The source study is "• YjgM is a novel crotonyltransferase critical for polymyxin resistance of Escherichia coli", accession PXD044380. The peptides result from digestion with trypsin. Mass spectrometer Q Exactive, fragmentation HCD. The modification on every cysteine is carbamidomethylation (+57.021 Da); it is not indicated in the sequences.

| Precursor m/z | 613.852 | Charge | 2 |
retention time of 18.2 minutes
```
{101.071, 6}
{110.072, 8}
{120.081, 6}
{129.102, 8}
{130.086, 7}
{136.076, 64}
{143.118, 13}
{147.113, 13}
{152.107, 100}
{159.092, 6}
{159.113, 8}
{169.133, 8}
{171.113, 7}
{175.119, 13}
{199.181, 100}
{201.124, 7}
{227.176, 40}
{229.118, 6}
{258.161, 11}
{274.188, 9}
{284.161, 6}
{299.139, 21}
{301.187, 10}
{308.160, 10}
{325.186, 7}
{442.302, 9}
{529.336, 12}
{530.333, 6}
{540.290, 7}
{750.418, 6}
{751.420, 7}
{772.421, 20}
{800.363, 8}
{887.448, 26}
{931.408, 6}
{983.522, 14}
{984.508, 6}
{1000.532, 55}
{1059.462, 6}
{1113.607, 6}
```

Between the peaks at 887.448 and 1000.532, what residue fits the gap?
Peak-to-peak difference 113.084; matches leucine or isoleucine (L/I), residue mass 113.084.

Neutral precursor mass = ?
1225.689 Da. Working: subtract the proton mass 1.00728 from the m/z, then multiply by 2.

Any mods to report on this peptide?
Yep: crotonylation on K8.

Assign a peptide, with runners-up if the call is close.
* LILDNESK(+68.03)VK	0.99

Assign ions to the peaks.
199.181 a2, 1000.532 y8, 227.176 b2, 887.448 y7, 772.421 y6, 147.113 y1, 529.336 y4, 442.302 y3, 129.102 y1-18, 201.124 internal-LD-28, 130.086 y1-17, 229.118 internal-LD, 1113.607 y9, 284.161 internal-SK(+68.03)